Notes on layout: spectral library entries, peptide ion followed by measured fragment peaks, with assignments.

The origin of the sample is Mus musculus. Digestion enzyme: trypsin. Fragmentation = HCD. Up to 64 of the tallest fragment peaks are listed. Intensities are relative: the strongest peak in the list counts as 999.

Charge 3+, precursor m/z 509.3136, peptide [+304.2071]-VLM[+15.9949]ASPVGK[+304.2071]
[
[157.097,23] "internal-VG"
[159.076,36] "internal-AS"
[169.133,447] "internal-PV-CO"
[180.102,14]
[185.092,22] "internal-SP"
[197.128,136] "internal-PV"
[219.080,35] "internal-M[+15.9949]A"
[230.170,16]
[232.177,24]
[233.180,26]
[254.150,20] "internal-PVG"
[259.187,16]
[261.127,16] "internal-LM[+15.9949]"
[288.101,22]
[300.706,31]
[305.214,38] "cleaved tag"
[322.227,15]
[332.203,23]
[332.704,598]
[352.234,14]
[352.735,355] "y4++"
[356.737,22]
[365.743,51]
[368.223,57]
[370.735,54]
[376.288,54] "a1"
[379.740,66]
[388.288,16]
[388.736,43]
[396.250,24] "y5++"
[397.742,19]
[402.734,87]
[404.283,274] "b1"
[405.263,21]
[411.739,87]
[437.263,38]
[451.262,16]
[451.320,112] "y1"
[460.265,20]
[474.282,18]
[507.338,52]
[516.363,33]
[517.367,677] "b2"
[600.403,69] "b3-CH4SO"
[606.408,14]
[607.410,332] "y3"
[617.393,24]
[663.400,18]
[664.401,367] "b3"
[671.440,61] "b4-CH4SO"
[686.450,18] "y4-H2O"
[703.460,45]
[704.462,999] "y4"
[707.443,31] "a4"
[730.477,36]
[735.439,233] "b4"
[740.462,30]
[758.472,124] "b5-CH4SO"
[791.495,31] "y5"
[794.475,59] "a5"
[804.460,134] "b5-H2O"
[821.470,18]
[822.471,414] "b5"
[862.529,16] "y6"
]
Certainty: high, 99%